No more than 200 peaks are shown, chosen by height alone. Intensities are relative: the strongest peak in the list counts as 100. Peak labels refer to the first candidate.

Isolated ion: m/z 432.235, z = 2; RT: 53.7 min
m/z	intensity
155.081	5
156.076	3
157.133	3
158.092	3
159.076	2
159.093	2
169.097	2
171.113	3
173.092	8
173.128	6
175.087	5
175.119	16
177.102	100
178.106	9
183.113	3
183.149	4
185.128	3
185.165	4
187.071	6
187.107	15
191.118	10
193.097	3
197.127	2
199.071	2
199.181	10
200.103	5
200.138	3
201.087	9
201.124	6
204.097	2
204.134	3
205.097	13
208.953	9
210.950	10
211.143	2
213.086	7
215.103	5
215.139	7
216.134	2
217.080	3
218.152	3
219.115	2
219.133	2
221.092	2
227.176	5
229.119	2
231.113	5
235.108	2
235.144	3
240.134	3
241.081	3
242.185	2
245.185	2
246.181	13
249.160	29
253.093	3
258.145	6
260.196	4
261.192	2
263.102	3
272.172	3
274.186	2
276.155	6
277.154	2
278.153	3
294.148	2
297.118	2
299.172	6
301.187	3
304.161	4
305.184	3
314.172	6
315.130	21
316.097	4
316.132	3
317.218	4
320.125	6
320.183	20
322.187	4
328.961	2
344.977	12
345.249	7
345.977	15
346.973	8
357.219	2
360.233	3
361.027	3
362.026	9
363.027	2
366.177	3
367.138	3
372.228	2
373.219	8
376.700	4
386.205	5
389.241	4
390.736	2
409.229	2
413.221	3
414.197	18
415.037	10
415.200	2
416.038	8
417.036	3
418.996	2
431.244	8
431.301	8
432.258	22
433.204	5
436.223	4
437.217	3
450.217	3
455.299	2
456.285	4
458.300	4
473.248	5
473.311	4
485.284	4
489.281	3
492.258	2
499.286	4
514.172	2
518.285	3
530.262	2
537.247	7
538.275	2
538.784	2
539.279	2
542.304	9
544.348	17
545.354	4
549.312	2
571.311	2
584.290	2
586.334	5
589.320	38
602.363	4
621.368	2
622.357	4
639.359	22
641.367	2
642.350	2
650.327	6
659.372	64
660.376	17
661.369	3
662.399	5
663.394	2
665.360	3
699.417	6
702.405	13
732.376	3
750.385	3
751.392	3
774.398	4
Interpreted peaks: a2 (177.102), a2 M+1 (178.106), b2 (205.097), y2 (246.181), int(AQV) (299.172), int(DAQ) (315.130), int(DAQ) M+1 (316.132), b3 (320.125), y3 (345.249), int(DAQV) (414.197), int(DAQV) M+1 (415.200), y4-18 (455.299), y4-17 (456.285), y4 (473.311), y5 (544.348), y5 M+1 (545.354), y6-18 (641.367), y6-17 (642.350), y6 (659.372), y6 M+1 (660.376)
Suggested sequence: GFDAQVVK
Certainty: almost certain, 98%
Competing matches: -
Chemical formula: C39H62N10O12; Bond coverage: 5 of 7; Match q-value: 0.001; Neutral mass: 862.455 Da

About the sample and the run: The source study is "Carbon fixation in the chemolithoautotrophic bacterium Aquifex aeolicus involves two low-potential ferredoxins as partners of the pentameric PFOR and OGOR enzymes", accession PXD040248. The sample was taken from Aquifex aeolicus. Conditions of this sample: strain: VF5; material: cells; medium: SME mineral medium with thiosulfate under H2/CO2; time: late exponential phase; extract: total protein extract (5% SDS), S-Trap digestion. The digesting enzyme was trypsin. MS instrument: Q Exactive | fragmentation: HCD.